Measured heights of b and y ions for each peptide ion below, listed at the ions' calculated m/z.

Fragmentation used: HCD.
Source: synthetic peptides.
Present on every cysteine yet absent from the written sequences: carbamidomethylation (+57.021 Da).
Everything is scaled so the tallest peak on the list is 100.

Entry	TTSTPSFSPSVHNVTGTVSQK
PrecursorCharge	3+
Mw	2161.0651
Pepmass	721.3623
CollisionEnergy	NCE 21
Peak             ProductMz        INTENSITY [%]    annotation
===================================================================
1                203.1026         18               b2
2                290.1347         2                b3
3                362.2034         1                y3
4                391.1823         10               b4
5                488.2351         1                b5
6                535.7831         1                y10++
7                677.3597         4                y13++
8                720.3887         2                y7
9                720.8757         9                y14++
10               722.3356         1                b7
11               794.4099         3                y15++
12               819.4570         1                y8
13               837.9259         5                y16++
14               886.4523         100              y17++
15               933.5000         1                y9
16               936.9761         8                y18++
17               980.4922         34               y19++
18               1070.5588        1                y10
19               1353.7122        1                y13

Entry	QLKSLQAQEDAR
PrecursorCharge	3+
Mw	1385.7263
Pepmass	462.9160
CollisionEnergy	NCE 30
Peak             ProductMz        INTENSITY [%]    annotation
===================================================================
1                175.1190         12               y1
2                242.1499         4                b2
3                245.6164         1                y4++
4                246.1561         100              y2
5                309.6457         4                y5++
6                345.1643         2                y6++
7                349.7134         1                b6++
8                361.1830         28               y3
9                370.2449         1                b3
10               385.2320         3                b7++
11               490.2256         58               y4
12               570.3610         17               b5
13               573.2991         9                y10++
14               618.2842         50               y5
15               629.8411         2                y11++
16               689.3213         66               y6
17               698.4196         4                b6
18               769.4567         3                b7
19               817.3799         5                y7
20               930.4639         1                y8
21               1017.4960        4                y9

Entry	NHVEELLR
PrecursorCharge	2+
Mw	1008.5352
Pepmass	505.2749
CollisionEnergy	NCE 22
Peak             ProductMz        INTENSITY [%]    annotation
===================================================================
1                175.1190         11               y1
2                252.1091         83               b2
3                288.2030         2                y2
4                351.1775         31               b3
5                401.2871         5                y3
6                448.2534         35               y7++
7                480.2201         6                b4
8                530.3297         8                y4
9                609.2627         4                b5
10               659.3723         51               y5
11               722.3468         3                b6
12               758.4407         100              y6
13               835.4308         5                b7
14               895.4996         1                y7

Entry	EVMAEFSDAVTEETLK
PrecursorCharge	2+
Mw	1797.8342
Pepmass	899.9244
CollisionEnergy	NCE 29
Peak             ProductMz        INTENSITY [%]    annotation
===================================================================
1                147.1128         6                y1
2                229.1183         61               b2
3                260.1969         5                y2
4                360.1588         29               b3
5                361.2445         12               y3
6                431.1959         17               b4
7                490.2871         14               y4
8                560.2385         14               b5
9                619.3297         11               y5
10               707.3069         6                b6
11               720.3774         44               y6
12               819.4458         25               y7
13               890.4829         28               y8
14               980.4030         6                b9
15               1005.5099        39               y9
16               1092.5419        92               y10
17               1239.6104        100              y11
18               1368.6530        50               y12
19               1439.6901        46               y13
20               1570.7305        17               y14